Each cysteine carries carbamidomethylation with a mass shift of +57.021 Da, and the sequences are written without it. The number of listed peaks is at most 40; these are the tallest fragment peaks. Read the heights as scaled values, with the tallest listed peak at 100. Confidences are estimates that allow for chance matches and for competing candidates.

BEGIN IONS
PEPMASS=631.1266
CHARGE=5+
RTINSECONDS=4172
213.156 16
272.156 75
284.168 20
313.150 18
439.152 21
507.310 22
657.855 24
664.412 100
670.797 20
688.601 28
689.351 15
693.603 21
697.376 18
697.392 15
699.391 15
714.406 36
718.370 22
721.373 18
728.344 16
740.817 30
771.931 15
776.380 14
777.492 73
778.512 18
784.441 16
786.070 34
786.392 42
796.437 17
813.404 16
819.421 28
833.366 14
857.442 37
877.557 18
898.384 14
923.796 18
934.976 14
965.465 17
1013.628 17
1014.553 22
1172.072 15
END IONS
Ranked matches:
#1 TAVIPTNVFGPHDNFNIEDGHVLPGLIHK - 0.90
PTMs: none
Elemental formula: C144H219N39O41
Mass error: -9.0 ppm
Matched intensity: 47%
Backbone bonds with an ion: 9 of 28
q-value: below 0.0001
Organism: Homo sapiens
Precursor neutral mass: 3150.597 Da
Termini: one end was not made by the enzyme
Peaks accounted for:
y_6: 664.412
b_3: 272.156
y_7: 777.492
y_13(2+): 714.406
y_21(3+): 786.070
y_12(2+): 657.855
y_9(2+): 507.310
int. EDGH: 439.152
y_2: 284.168
int. PTN: 313.150
y_9: 1013.628
b_8: 796.437
b_7: 697.392

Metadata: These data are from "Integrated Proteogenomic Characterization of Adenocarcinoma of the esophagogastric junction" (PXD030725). Origin (species): Homo sapiens. Conditions of this sample: material: esophagogastric junction tissue. Proteins were subjected to digestion with trypsin. Instrument: autoflex.